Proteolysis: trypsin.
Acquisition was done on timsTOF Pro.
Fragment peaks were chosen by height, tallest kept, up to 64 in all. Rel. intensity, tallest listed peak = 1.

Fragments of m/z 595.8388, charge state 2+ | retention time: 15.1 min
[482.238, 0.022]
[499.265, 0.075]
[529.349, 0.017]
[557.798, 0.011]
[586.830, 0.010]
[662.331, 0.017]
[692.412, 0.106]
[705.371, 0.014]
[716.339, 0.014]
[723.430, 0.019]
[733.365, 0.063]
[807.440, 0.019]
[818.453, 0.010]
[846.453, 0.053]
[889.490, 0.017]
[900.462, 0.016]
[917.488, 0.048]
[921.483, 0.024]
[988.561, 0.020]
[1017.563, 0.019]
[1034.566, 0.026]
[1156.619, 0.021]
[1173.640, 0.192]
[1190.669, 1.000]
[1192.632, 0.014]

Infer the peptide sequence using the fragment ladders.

A neutral mass of 1189.663 Da follows from the precursor at m/z 595.8388 with charge 2+.

y series | from C-terminus | start H2O + H+ (19.018):
y? 529.349: +510.331 = a gap, not read here
y? 692.412: +163.063 = Y
y? 807.440: +115.028 = D
y? 921.483: +114.043 = N
y? 1034.566: +113.083 = L/I
Going from the last y ion to the whole peptide (MH+): 156.10 = R

b ions: N-terminus first, starting mass one proton (1.007):
b? 499.265: +498.258 = a gap, not read here
b? 662.331: +163.066 = Y
b? 733.365: +71.034 = A
b? 846.453: +113.088 = L/I
b? 917.488: +71.035 = A
MH+ less water exceeds the last b ion by 255.17, corresponding to a gap, perhaps R + V

So far the sequence reads RLNDYALA<gap 255.17>, with masses in place of the unread parts. Mass does not tell L from I, so L stands for either.

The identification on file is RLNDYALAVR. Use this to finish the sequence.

VR weighs 255.170, for the gap of 255.17.
Whole peptide: calculated 1189.657 Da, measured 1189.663.

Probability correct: 0.99
Ions assigned:
mz,ion
482.238,b4-NH3
499.265,b4
529.349,y5
586.830,precursor-H2O++
662.331,b5
692.412,y6
705.371,a6
716.339,b6-NH3
733.365,b6
807.440,y7
818.453,a7
846.453,b7
889.490,a8
900.462,b8-NH3
917.488,b8
921.483,y8
1034.566,y9
1190.669,precursor